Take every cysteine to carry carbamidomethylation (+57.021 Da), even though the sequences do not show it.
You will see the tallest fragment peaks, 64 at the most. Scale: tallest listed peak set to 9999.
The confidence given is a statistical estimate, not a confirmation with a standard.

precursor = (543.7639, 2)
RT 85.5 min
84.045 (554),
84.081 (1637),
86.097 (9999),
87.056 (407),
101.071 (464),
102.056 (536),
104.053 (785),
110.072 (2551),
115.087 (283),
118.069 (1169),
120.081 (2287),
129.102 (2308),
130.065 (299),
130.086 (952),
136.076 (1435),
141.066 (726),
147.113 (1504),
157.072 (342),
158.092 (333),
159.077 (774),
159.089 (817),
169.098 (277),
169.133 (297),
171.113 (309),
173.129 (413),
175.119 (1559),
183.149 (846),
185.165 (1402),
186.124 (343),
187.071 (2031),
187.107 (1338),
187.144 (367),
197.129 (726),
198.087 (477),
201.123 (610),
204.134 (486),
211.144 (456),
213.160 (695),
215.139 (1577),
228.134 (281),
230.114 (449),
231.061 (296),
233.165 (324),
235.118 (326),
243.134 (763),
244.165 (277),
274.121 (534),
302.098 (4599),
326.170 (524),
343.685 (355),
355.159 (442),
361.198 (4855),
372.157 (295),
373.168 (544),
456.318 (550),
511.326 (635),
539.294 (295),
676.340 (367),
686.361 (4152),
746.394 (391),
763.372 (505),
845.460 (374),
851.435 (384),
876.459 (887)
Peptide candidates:
1. ADDVPLDWR (prob. 0.99)
Backbone bonds with an ion: 5 of 8; Observed mass: 1085.513 Da; Order not fixed by the main ion series: A1-D2, P5-D7
Peak assignments:
- Imm-L/I, 86.10
- y1-NH3, 158.09
- a2, 159.08
- Imm-W, 159.09
- internal VP-CO, 169.13
- y1, 175.12
- internal PL-CO, 183.15
- b2, 187.07
- internal VP, 197.13
- internal PL, 211.14
- internal DD, 231.06
- b3, 302.10
- internal PLD, 326.17
- y5(2+), 343.69
- y2, 361.20
- y5, 686.36

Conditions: organism=Glycine max. Sample conditions: material: leaf; setting: growth chamber, vermiculite; time: 28 days after planting. Proteolysis: trypsin. Instrument = Q Exactive HF.